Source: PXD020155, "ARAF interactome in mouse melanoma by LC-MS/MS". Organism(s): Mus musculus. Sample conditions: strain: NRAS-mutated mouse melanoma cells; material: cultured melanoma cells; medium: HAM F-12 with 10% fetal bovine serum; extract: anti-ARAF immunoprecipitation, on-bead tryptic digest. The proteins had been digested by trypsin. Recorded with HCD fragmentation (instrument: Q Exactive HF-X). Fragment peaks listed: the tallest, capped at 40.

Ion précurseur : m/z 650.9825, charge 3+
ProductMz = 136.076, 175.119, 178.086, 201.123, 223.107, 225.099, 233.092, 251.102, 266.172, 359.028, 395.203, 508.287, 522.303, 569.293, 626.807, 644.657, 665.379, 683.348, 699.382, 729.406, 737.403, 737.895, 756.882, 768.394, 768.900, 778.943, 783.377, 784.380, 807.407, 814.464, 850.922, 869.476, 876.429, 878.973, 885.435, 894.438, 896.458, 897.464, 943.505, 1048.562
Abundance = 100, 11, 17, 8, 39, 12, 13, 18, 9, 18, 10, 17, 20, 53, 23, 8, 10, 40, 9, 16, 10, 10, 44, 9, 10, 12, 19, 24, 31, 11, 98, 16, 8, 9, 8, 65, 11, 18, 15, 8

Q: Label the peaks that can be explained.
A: 136.076 -> imm. Y | 175.119 -> y1+ | 223.107 -> a2+ | 233.092 -> b2-H2O+ | 251.102 -> b2+ | 522.303 -> y4+ | 569.293 -> y9++ | 626.807 -> y10++ | 683.348 -> y11++ | 756.882 -> y12++ | 807.407 -> y13++ | 850.922 -> y14++ | 885.435 -> y15-H2O++ | 894.438 -> y15++

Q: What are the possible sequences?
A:
1) YSSTFLDSAWRDLFSR 99%

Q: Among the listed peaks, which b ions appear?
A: b2.